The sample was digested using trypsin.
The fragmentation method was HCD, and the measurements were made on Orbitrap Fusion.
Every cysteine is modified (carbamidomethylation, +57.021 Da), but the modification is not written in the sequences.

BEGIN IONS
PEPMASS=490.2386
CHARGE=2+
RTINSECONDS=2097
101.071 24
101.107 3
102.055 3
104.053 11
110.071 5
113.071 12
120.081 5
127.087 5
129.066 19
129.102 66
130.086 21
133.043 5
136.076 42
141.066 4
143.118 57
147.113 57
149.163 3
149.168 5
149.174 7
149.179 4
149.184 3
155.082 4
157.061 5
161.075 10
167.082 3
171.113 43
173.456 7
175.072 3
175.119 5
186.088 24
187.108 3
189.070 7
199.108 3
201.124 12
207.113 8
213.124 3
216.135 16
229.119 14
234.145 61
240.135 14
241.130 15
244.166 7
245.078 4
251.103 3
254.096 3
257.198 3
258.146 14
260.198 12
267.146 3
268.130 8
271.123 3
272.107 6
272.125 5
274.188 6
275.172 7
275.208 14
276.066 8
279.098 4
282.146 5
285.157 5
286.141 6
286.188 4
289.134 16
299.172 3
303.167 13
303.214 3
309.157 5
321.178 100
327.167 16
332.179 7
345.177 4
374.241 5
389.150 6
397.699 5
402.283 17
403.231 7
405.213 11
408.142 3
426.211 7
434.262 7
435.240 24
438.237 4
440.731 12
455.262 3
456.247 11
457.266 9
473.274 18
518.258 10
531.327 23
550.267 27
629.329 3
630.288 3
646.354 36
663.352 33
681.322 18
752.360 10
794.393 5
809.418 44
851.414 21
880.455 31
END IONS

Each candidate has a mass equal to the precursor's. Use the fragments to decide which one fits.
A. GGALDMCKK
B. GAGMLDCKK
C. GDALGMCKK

Result: B, GAGMLDCKK. A count of matched b and y ions gives 7 for A, 12 for B and 3 for C.

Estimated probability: 99%
Peak annotations: 101.071 [a2]; 101.107 [imm. K]; 104.053 [imm. M]; 129.066 [b2]; 129.102 [y1-H2O]; 130.086 [y1-NH3]; 133.043 [imm. C(cam)]; 147.113 [y1]; 186.088 [b3]; 257.198 [y2-H2O]; 275.208 [y2]; 332.179 [y5++]; 389.150 [int(LDC)]; 397.699 [y6++]; 426.211 [y7++]; 435.240 [y3]; 550.267 [y4]; 663.352 [y5]; 794.393 [y6]; 851.414 [y7]